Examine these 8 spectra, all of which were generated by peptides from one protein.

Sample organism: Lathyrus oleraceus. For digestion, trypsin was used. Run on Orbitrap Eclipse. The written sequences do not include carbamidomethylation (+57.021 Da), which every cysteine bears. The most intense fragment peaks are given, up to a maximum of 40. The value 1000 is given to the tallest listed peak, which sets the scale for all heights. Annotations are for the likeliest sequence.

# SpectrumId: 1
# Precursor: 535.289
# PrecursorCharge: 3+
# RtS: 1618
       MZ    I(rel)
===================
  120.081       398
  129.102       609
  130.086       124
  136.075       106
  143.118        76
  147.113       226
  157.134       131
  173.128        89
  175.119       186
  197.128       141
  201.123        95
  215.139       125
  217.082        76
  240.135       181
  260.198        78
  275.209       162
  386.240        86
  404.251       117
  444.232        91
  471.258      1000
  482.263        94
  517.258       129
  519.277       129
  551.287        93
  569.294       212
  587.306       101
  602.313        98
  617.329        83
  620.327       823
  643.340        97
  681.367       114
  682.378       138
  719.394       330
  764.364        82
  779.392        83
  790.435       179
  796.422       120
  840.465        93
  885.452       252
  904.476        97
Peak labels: 147.113 is y1 +K; 275.209 is y2 +K; 404.251 is y3 +E; 519.277 is y4 +D; 620.327 is y5 +T; 719.394 is y6 +V; 790.435 is y7 +A; 904.476 is y8 +N; 617.329 is y11++ +ESL; 681.367 is y12++ +K; 587.306 is b5; 129.102 is y1-H2O; 130.086 is y1-NH3; 386.240 is y3-H2O; 602.313 is y5-H2O; 444.232 is y8-NH3++; 482.263 is b4-H2O; 569.294 is b5-H2O; 682.378 is b6-H2O; 796.422 is b7-H2O; 215.139 is a2; 173.128 is SL-CO internal; 201.123 is SL internal; 217.082 is ES internal
Putative peptide: ELKESLNAVTDEKK
Assignment confidence: 0.99

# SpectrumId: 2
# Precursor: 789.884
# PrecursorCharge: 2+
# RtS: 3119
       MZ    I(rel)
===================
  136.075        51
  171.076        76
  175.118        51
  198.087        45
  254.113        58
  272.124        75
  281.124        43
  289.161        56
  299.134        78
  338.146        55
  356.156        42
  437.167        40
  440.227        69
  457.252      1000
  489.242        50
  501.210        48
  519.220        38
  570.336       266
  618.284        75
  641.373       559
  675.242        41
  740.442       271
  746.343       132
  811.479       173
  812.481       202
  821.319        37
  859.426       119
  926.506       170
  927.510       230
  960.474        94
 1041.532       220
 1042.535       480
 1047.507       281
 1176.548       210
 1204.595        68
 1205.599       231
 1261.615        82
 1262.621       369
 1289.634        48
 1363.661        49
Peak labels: 175.118 is y1 +R; 489.242 is y4 +ANE; 618.284 is y5 +E; 746.343 is y6 +Q; 859.426 is y7 +L; 960.474 is y8 +T; 1047.507 is y9 +S; 1176.548 is y10 +E; 1289.634 is y11 +L; 171.076 is b2-H2O; 272.124 is b3-H2O
Putative peptide: TSTLESTLQEANER
Assignment confidence: 0.99

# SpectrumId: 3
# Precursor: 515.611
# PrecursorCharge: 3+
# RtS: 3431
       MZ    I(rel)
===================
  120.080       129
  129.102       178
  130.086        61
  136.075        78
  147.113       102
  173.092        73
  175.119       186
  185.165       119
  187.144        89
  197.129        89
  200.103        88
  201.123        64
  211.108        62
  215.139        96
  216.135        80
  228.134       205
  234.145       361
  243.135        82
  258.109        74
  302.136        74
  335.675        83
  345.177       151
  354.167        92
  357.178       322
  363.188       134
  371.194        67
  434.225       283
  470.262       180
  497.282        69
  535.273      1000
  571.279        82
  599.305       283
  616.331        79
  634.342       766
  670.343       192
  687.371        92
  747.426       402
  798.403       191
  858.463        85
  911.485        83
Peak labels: 147.113 is y1 +K; 234.145 is y2 +S; 363.188 is y3 +E; 434.225 is y4 +A; 535.273 is y5 +T; 634.342 is y6 +V; 747.426 is y7 +L; 228.134 is b2 +VQ; 357.178 is b3 +E; 470.262 is b4 +I; 599.305 is b5 +E; 670.343 is b6 +A; 798.403 is b7 +Q; 911.485 is b8 +L; 129.102 is y1-H2O; 130.086 is y1-NH3; 216.135 is y2-H2O; 345.177 is y3-H2O; 173.092 is y3-H2O++; 616.331 is y6-H2O; 858.463 is y8-NH3; 211.108 is b2-NH3; 200.103 is AQ internal; 201.123 is VT internal; 215.139 is EI-CO internal; 243.135 is EI internal; 258.109 is QE internal; 302.136 is TAE internal; 371.194 is QEI internal
Putative peptide: VQEIEAQLVTAESK
Assignment confidence: 0.99

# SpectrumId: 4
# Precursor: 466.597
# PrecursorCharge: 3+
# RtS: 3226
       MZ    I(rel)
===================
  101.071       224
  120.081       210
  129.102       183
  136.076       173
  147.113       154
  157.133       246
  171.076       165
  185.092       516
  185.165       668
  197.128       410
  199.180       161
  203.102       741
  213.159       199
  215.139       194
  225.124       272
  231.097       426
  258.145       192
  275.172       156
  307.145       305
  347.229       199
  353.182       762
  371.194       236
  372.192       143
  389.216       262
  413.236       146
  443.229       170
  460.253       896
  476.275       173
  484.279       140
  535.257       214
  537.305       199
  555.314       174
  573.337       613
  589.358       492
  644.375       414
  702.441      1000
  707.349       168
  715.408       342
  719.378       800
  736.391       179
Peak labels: 147.113 is y1 +K; 275.172 is y2 +Q; 389.216 is y3 +N; 460.253 is y4 +A; 573.337 is y5 +I; 644.375 is y6 +A; 715.408 is y7 +A; 371.194 is b3 +ELQ; 484.279 is b4 +L; 555.314 is b5 +A; 129.102 is y1-H2O; 258.145 is y2-NH3; 372.192 is y3-NH3; 443.229 is y4-NH3; 225.124 is b2-H2O; 353.182 is b3-H2O; 537.305 is b5-H2O; 215.139 is a2; 101.071 is Q immonium
Putative peptide: ELQLAQAAIANQK
Assignment confidence: 0.99

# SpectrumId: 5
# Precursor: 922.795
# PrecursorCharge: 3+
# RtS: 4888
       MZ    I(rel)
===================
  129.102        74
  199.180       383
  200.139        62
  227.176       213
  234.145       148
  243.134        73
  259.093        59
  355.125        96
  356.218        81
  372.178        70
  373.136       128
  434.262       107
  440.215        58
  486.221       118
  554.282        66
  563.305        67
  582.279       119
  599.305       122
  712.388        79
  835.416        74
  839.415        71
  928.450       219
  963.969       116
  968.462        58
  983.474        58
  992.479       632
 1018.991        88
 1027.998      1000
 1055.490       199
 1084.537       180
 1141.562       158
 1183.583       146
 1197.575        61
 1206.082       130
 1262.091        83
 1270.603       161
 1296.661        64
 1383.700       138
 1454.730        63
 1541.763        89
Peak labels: 234.145 is y2 +SK; 434.262 is y4 +SL; 563.305 is y5 +E; 839.415 is y7 +FE; 968.462 is y8 +E; 1055.490 is y9 +S; 1183.583 is y10 +K; 1296.661 is y11 +L; 1454.730 is y13 +AS; 1541.763 is y14 +S; 835.416 is y15++ +Q; 928.450 is y17++ +GE; 963.969 is y18++ +A; 992.479 is y19++ +G; 1027.998 is y20++ +A; 1084.537 is y21++ +I; 1141.562 is y22++ +N; 1206.082 is y23++ +E; 1270.603 is y24++ +E; 227.176 is b2 +IL; 356.218 is b3 +E; 599.305 is b5 +EN; 712.388 is b6 +I; 129.102 is y1-H2O; 983.474 is y19-H2O++; 1018.991 is y20-H2O++; 1197.575 is y23-NH3++; 1262.091 is y24-NH3++; 582.279 is b5-NH3; 199.180 is a2; 243.134 is LE internal; 259.093 is EE internal; 355.125 is EEN-H2O internal; 372.178 is LEE internal; 373.136 is EEN internal; 486.221 is LEEN internal
Putative peptide: ILEENIAGAGEQSASLKSEFEESLSK
Assignment confidence: 0.99

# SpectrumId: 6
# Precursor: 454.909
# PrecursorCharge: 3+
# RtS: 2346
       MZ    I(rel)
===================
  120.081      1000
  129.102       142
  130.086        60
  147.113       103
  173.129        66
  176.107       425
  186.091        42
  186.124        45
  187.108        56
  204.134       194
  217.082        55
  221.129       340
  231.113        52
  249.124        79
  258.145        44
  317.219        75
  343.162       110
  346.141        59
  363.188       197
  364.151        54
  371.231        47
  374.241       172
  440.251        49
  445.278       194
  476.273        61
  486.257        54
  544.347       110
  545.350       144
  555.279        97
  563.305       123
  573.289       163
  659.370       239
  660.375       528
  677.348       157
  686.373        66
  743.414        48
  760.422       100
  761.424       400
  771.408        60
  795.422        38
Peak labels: 147.113 is y1 +K; 363.188 is y3 +SE; 476.273 is y4 +L; 563.305 is y5 +S; 677.348 is y6 +N; 371.231 is b3 +KLE; 486.257 is b4 +D; 573.289 is b5 +S; 686.373 is b6 +L; 129.102 is y1-H2O; 130.086 is y1-NH3; 258.145 is y2-H2O; 555.279 is b5-H2O
Putative peptide: KLEDSLNSLSEK
Assignment confidence: 0.99
Likely also present: FTDVAGLGK/2 at m/z 454.25, with 204.134 is y2; 249.124 is b2; 317.219 is y3; 364.151 is b3; 374.241 is y4; 445.278 is y5; 544.347 is y6; 659.370 is y7; 760.422 is y8

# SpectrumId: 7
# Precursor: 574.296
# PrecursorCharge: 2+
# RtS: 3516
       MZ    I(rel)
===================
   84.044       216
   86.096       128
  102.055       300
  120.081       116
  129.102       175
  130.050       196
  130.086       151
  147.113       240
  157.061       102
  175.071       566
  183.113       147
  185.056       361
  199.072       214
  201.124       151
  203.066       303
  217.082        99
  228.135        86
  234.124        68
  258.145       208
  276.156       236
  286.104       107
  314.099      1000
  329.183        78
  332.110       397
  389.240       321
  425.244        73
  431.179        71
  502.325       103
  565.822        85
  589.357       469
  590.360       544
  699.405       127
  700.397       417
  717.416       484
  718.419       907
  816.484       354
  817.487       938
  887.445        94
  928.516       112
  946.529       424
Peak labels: 147.113 is y1 +K; 276.156 is y2 +E; 389.240 is y3 +L; 502.325 is y4 +L; 589.357 is y5 +S; 717.416 is y6 +Q; 816.484 is y7 +V; 203.066 is b2 +DS; 332.110 is b3 +E; 431.179 is b4 +V; 129.102 is y1-H2O; 130.086 is y1-NH3; 258.145 is y2-H2O; 699.405 is y6-H2O; 185.056 is b2-H2O; 314.099 is b3-H2O; 175.071 is a2; 183.113 is SL-H2O internal; 199.072 is SE-H2O internal; 201.124 is SL internal; 217.082 is SE internal; 228.135 is VQ internal; 329.183 is QSL internal; 84.044 is E-H2O immonium; 86.096 is L/I immonium; 102.055 is E immonium
Putative peptide: DSEVQSLLEK
Assignment confidence: 0.99

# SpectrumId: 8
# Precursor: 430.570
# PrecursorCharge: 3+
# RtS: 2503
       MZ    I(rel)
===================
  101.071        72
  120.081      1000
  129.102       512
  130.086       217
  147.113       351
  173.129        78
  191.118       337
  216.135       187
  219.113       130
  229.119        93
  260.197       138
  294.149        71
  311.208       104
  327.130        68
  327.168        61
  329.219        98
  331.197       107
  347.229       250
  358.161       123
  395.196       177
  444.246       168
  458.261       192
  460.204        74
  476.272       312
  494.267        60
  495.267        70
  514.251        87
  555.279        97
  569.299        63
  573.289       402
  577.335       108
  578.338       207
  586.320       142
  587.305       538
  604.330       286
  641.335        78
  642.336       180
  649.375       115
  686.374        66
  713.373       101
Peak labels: 147.113 is y1 +K; 260.197 is y2 +L; 347.229 is y3 +S; 476.272 is y4 +E; 604.330 is y5 +Q; 216.135 is b2 +SK; 329.219 is b3 +I; 444.246 is b4 +D; 573.289 is b5 +E; 686.374 is b6 +L; 129.102 is y1-H2O; 130.086 is y1-NH3; 458.261 is y4-H2O; 586.320 is y5-H2O; 587.305 is y5-NH3; 311.208 is b3-H2O; 555.279 is b5-H2O; 229.119 is ID internal; 358.161 is IDE internal; 101.071 is Q immonium
Putative peptide: SKIDELQESLK
Assignment confidence: 0.99

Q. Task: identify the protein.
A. Uncharacterized protein (KIW84_074098, A0A9D4VSV0, Pisum sativum).

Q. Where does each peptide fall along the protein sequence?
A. TSTLESTLQEANER (681-694), ELKESLNAVTDEKK (697-710), KLEDSLNSLSEK (711-722), DSEVQSLLEK (815-824), ILEENIAGAGEQSASLKSEFEESLSK (827-852), SKIDELQESLK (893-903), VQEIEAQLVTAESK (1158-1171), ELQLAQAAIANQK (1217-1229).

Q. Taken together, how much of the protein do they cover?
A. 8% (114 of 1360 residues).